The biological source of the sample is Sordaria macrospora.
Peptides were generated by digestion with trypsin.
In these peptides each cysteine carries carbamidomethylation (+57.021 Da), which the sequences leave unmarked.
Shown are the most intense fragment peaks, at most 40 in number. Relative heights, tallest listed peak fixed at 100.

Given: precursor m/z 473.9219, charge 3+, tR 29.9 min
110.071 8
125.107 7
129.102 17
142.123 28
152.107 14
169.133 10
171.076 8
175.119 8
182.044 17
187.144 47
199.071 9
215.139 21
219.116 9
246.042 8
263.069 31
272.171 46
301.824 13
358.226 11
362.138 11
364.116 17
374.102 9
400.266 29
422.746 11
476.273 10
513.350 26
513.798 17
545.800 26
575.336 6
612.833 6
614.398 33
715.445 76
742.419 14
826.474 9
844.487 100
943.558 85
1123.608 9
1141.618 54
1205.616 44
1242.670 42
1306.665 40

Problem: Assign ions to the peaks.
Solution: 175.119 y1 +R, 272.171 y2 +P, 400.266 y3 +K, 513.350 y4 +L, 614.398 y5 +T, 715.445 y6 +T, 358.226 y6(2+), 844.487 y7 +E, 422.746 y7(2+), 943.558 y8 +V, 545.800 y9(2+) +M(ox), 1205.616 y10 +D, 1306.665 y11 +T, 215.139 b2 +LT, 826.474 y7-H2O, 513.798 y9-CH4SO(2+), 1141.618 y10-CH4SO, 1242.670 y11-CH4SO, 187.144 a2, 263.069 internal-DM(ox), 362.138 internal-DM(ox)V, 364.116 internal-TDM(ox)

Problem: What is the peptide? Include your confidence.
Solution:
  LTDM(ox)VETTLKPR, 0.99

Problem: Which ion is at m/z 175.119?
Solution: The peak at m/z 175.119 is y1: the last residue (R), charge 1+.

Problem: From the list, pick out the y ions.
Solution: y1, y2, y3, y4, y5, y6, y7, y8, y9, y10 and y11.

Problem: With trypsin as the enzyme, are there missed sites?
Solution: Zero.